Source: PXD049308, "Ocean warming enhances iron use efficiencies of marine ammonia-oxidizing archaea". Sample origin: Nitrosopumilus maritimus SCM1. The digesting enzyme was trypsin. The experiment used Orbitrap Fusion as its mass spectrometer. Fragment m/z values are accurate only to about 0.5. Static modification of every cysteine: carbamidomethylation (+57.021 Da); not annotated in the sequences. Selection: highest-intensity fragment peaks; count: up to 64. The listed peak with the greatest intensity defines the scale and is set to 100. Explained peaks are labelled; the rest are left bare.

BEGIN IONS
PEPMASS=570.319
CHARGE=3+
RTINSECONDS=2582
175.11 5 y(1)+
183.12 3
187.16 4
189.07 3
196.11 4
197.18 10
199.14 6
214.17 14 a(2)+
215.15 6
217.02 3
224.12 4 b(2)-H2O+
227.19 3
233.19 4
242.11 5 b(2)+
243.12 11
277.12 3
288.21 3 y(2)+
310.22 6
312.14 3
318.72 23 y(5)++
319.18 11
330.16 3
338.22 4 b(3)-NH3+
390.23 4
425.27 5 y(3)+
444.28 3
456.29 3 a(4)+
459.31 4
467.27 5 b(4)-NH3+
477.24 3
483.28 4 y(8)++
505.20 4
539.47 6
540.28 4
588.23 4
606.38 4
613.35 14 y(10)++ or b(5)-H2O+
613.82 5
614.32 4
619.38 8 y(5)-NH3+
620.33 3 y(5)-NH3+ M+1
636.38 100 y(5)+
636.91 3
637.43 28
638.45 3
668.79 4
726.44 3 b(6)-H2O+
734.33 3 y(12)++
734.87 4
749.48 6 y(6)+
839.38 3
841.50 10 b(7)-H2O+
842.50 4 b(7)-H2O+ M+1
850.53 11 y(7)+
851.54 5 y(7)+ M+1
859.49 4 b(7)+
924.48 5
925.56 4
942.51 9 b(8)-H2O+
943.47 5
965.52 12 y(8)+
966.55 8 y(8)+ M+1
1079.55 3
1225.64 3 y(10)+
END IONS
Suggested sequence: QIIEFLDTIPNHLR
Match confidence: very high
Other contenders: none close
Calculated mass: 1707.9308 Da | Share of listed intensity explained: 60% | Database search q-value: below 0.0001 | From protein: Endonuclease GajA/Old nuclease/RecF-like AAA domain-containing protein (Nmar_1398, A9A3N2) | Location: 136-149 | Precursor neutral mass: 1707.935 Da